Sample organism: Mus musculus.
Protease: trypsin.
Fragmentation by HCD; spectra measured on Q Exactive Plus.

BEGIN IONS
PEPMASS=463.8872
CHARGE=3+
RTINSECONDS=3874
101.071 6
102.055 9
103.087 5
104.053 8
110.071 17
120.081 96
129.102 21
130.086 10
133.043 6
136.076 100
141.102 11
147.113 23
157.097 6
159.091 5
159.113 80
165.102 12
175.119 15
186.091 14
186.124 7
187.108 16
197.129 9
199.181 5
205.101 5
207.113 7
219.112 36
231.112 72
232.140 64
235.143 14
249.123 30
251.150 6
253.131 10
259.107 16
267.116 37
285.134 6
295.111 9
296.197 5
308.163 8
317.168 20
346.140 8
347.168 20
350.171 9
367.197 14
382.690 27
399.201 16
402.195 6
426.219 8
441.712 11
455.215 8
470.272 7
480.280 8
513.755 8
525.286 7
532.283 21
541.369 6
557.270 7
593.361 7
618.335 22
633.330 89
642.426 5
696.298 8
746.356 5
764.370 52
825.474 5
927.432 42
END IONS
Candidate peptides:
- EFSVYMTK(+57.02)DGR 0.90
Mods: carbamidomethylation on K8
Mass error: +0.2 ppm
Share of listed intensity explained: 65%
Backbone bonds with an ion: 9 of 10
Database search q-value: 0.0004
Protein's organism: Mus musculus
Measured neutral mass: 1388.640 Da
Marked peaks: 102.055 (a1) | 104.053 (imm. M) | 120.081 (imm. F) | 136.076 (imm. Y) | 159.113 (internal SV-CO) | 175.119 (y1) | 187.108 (internal SV) | 232.140 (y2) | 249.123 (a2) | 259.107 (b2-H2O) | 267.116 (internal YM-CO) | 295.111 (internal YM) | 308.163 (y5-H2O++) | 317.168 (y5++) | 346.140 (b3-H2O) | 347.168 (y3) | 350.171 (internal SVY) | 382.690 (y6++) | 402.195 (internal TK(+57.02)D) | 455.215 (y7-H2O++) | 513.755 (y8++) | 532.283 (y4) | 557.270 (y9++) | 633.330 (y5) | 746.356 (y6-H2O) | 764.370 (y6) | 927.432 (y7)